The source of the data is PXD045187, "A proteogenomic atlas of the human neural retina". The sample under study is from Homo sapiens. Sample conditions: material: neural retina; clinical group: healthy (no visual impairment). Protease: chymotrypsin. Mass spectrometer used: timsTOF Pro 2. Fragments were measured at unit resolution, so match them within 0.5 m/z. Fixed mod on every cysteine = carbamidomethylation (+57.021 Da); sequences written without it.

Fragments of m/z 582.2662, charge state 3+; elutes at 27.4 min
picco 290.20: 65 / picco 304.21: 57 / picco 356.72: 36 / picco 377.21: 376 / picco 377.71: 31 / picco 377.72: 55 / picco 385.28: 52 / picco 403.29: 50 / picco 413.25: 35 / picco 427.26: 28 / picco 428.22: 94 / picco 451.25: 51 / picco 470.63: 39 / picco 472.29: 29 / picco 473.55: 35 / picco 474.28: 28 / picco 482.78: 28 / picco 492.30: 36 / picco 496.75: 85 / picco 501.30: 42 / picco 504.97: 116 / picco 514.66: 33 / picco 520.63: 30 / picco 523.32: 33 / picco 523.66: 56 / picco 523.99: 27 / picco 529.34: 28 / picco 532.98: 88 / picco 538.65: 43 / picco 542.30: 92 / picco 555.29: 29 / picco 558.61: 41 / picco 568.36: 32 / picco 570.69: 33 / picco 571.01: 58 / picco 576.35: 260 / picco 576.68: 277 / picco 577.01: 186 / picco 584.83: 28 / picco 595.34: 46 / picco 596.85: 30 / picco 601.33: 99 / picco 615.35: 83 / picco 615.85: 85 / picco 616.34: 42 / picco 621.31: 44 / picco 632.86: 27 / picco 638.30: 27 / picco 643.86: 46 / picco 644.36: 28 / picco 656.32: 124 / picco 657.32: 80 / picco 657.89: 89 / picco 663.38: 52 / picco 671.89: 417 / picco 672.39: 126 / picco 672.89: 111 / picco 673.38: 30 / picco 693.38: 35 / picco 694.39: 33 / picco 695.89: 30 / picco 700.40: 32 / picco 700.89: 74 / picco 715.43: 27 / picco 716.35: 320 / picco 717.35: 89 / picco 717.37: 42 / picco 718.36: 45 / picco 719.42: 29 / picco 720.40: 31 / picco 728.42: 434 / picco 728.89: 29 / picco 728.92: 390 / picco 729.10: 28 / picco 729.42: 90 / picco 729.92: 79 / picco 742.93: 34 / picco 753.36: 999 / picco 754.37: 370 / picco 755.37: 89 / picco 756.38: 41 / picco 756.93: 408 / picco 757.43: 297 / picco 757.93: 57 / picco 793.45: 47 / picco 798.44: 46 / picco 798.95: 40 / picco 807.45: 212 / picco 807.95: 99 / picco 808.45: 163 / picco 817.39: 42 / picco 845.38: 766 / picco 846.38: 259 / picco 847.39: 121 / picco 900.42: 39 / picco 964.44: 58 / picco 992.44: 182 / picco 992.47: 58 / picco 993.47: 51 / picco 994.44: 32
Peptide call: RFPAEDEFPDLSAHN
Match confidence: 99%
PTMs: none; Formula: C77H109N21O26; Monoisotopic mass: 1743.7853 Da; Error: -4.9 ppm; Matched intensity: 39%; Backbone bonds with an ion: 8 of 14; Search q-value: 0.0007; Protein match: Creatine kinase B-type (CKB, P12277); Location: 13-27; Observed mass: 1743.777 Da; Specificity: one end was not made by the enzyme; Order not fixed by the main ion series: R1-F2, P3-A4, D10-L11, S12-N15
Fragment matches:
  428.22 y_4
  656.32 y_6
  753.36 y_7
  377.21 y_7 2+
  900.42 y_8
  304.21 b_2
  472.29 b_4
  601.33 b_5
  716.35 b_6
  845.38 b_7
  992.44 b_8
  496.75 b_8 2+
  523.32 y_5-H2O
  638.30 y_6-H2O
  576.35 precursor-H2O 3+
  717.35 b_6 isotope
  754.37 y_7 isotope
  846.38 b_7 isotope